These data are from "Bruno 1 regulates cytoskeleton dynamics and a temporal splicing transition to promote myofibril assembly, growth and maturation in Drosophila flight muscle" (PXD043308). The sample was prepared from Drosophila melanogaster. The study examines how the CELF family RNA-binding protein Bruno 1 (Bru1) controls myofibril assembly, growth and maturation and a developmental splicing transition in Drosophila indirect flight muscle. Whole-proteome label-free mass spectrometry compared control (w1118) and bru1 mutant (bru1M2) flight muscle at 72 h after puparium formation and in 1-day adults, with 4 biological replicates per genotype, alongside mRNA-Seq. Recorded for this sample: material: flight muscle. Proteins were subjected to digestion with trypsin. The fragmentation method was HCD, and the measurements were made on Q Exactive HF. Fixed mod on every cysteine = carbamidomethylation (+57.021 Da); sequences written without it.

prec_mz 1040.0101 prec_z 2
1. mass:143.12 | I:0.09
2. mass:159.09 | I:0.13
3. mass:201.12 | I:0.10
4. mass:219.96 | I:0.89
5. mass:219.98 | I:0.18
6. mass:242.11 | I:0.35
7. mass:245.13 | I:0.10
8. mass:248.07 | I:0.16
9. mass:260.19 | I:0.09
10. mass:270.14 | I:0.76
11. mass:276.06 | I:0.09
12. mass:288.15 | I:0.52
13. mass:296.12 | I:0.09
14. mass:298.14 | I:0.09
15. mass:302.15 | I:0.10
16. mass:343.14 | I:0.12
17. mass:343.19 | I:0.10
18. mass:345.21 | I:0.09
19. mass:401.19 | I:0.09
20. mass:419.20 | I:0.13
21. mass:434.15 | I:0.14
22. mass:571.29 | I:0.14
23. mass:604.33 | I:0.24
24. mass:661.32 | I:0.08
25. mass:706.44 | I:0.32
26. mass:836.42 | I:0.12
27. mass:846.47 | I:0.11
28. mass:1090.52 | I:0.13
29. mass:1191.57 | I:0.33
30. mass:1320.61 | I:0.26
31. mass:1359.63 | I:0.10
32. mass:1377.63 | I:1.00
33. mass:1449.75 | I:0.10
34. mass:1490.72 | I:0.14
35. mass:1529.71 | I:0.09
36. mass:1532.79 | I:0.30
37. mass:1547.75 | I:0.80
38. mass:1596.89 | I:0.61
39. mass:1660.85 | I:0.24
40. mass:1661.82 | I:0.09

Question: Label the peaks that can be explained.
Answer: 260.19 = y2 +LK, 604.33 = y5 +ENT, 846.47 = y7 +EI, 1090.52 = y9 +DE, 1191.57 = y10 +T, 1320.61 = y11 +E, 1377.63 = y12 +G, 1490.72 = y13 +L, 1547.75 = y14 +G, 288.15 = b3 +SSI, 419.20 = b4 +M, 1359.63 = y12-H2O, 1529.71 = y14-H2O, 270.14 = b3-H2O, 401.19 = b4-H2O, 571.29 = b6-H2O, 201.12 = SI internal, 245.13 = IM internal, 302.15 = MLG internal

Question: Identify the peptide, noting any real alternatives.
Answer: SSIMLGLGETDEEIENTLK
Confidence in the match: firm

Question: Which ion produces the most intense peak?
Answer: m/z 1377.63 is y12: the last 12 residues (GETDEEIENTLK), charge 1+.